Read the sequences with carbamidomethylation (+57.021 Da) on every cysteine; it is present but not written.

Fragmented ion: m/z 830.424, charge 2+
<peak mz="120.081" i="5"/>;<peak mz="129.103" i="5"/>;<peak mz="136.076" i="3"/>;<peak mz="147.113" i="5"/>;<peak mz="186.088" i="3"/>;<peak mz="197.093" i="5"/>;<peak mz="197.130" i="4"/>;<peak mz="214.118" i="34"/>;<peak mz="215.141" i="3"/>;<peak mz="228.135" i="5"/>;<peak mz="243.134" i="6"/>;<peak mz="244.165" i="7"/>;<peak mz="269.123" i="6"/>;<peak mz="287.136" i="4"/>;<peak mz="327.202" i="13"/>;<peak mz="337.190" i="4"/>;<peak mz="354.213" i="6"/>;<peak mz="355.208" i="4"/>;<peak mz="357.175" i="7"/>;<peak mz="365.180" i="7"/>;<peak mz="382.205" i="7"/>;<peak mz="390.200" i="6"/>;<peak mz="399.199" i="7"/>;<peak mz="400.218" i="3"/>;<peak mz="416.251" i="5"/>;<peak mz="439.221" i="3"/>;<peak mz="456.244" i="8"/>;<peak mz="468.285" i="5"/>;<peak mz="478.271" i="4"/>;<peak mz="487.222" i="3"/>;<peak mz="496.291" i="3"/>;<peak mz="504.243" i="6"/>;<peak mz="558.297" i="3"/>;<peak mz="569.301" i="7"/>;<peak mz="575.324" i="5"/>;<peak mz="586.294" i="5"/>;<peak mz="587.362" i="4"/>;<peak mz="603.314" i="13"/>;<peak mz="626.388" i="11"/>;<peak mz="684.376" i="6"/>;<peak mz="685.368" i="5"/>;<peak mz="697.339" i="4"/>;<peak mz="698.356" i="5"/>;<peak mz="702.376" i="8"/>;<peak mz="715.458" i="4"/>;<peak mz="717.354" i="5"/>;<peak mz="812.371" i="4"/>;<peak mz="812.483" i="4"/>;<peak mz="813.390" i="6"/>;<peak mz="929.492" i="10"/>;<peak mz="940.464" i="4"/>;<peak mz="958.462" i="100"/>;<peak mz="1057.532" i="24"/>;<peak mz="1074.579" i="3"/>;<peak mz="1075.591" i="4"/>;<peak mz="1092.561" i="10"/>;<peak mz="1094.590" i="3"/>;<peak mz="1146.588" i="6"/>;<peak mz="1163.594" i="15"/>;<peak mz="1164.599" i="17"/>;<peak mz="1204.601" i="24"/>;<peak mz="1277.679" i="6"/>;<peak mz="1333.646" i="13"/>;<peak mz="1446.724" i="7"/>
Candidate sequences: {"VNLEFVPYEGLHDK": "almost certain"}
Formula: C77H114N18O23
Matched intensity: 60%
Cleavages seen: 8 of 13
Neutral mass: 1658.833 Da
Order not shown by the fragments: V1-N2, P7-E9, G10-L11, H12-D13
Ion assignments: Imm-F 120.08; y1-H2O 129.10; Imm-Y 136.08; y1 147.11; b2-NH3 197.09; int(VP) 197.13; b2 214.12; int(NL) 228.14; int(LE) 243.13; b3 327.20; int(NLE) 357.18; int(LEF) 390.20; y3 399.20; b4-NH3 439.22; b4 456.24; int(NLEF) 504.24; y5 569.30; b5 603.31; b6-H2O 684.38; b6 702.38; y8 958.46; y9 1057.53; y10 1204.60; y11 1333.65; y12 1446.72

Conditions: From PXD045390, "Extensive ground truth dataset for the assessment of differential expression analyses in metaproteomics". Proteolytic enzyme: trypsin. Measured on Orbitrap Exploris 480 (HCD).